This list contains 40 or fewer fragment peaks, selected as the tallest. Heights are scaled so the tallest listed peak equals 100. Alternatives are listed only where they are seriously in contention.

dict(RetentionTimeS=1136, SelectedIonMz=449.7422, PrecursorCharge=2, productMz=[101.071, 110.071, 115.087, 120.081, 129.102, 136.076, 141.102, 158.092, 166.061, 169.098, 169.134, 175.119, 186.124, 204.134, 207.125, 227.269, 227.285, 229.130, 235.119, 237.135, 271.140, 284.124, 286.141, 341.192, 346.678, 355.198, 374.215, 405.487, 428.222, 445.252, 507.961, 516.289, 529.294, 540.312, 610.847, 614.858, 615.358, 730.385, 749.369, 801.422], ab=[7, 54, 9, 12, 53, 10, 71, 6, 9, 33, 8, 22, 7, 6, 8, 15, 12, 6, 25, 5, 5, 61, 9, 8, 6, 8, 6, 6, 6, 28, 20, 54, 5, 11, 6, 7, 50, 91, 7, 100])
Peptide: PADVAAQAR, 99%
Formula: C37H63N13O13; Calculated mass: 897.4668 Da; Precursor mass error: +3.4 ppm; Backbone bonds with an ion: 7 of 8; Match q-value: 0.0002; Order taken from the database: Q7-A8
Ion assignments: [(101.071, "imm. Q"), (141.102, "a2"), (158.092, "y1-NH3"), (169.098, "b2"), (175.119, "y1"), (229.130, "y2-NH3"), (271.140, "int AAQ"), (284.124, "b3"), (286.141, "int ADV"), (374.215, "y3"), (428.222, "y4-NH3"), (445.252, "y4"), (516.289, "y5"), (615.358, "y6"), (730.385, "y7"), (801.422, "y8")]

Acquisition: Digestion was done with trypsin. Tandem mass spectra were obtained by HCD.